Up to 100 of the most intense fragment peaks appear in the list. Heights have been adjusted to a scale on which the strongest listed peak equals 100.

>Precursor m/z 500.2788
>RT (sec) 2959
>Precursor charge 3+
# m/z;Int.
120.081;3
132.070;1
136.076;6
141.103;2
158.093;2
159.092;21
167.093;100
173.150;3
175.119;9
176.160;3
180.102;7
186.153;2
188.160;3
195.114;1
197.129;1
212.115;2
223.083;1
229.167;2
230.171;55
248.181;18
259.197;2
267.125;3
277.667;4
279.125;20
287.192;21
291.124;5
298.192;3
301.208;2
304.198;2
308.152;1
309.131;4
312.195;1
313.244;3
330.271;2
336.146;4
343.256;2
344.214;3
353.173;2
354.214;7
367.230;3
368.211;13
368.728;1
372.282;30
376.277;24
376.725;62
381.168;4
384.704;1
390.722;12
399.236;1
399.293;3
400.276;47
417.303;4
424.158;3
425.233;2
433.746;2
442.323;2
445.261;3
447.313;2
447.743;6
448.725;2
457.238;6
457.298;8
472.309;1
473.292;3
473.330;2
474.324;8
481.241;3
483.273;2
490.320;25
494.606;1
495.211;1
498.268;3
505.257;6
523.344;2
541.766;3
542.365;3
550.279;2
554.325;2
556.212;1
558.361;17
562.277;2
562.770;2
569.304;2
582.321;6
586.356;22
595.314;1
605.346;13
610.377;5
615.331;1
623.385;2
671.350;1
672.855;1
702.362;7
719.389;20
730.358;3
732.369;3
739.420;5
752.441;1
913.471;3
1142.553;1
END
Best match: [TMT6plex]-GIWH[Carbamidomethyl]NDNK[TMT6plex]
Confidence: high
Alternative assignments: none
Calculated monoisotopic mass: 1497.8094 Da | Precursor error: +3.4 ppm | Explained intensity: 46% | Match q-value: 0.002 | Stretches of unproven order: none
Matched peaks:
376.28	y1
490.32	y2
605.35	y3
719.39	y4
913.47	y5
457.24	y5^2
550.28	y6^2
287.19	b1
400.28	b2
586.36	b3
390.72	b4^2
447.74	b5^2
505.26	b6^2
562.28	b7^2
472.31	y2-H2O
473.29	y2-NH3
702.36	y4-NH3
448.73	y5-NH3^2
541.77	y6-NH3^2
259.20	a1
372.28	a2
558.36	a3
494.61	p-NH3^3
424.16	internal H[Carbamidomethyl]ND
495.21	internal WH[Carbamidomethyl]N
159.09	immonium W
230.17	whole tag

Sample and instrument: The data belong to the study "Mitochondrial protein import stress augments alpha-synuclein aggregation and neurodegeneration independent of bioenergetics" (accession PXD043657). The specimen is from Mus musculus. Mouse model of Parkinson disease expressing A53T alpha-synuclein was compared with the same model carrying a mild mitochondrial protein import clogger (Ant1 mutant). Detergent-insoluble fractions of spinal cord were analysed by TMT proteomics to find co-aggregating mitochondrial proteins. Sample details: material: spinal cord, Triton X-100 insoluble fraction; extract: 0.5% Triton X-100 insoluble fraction. Digestion was done with trypsin. Data acquired on Orbitrap Fusion Lumos.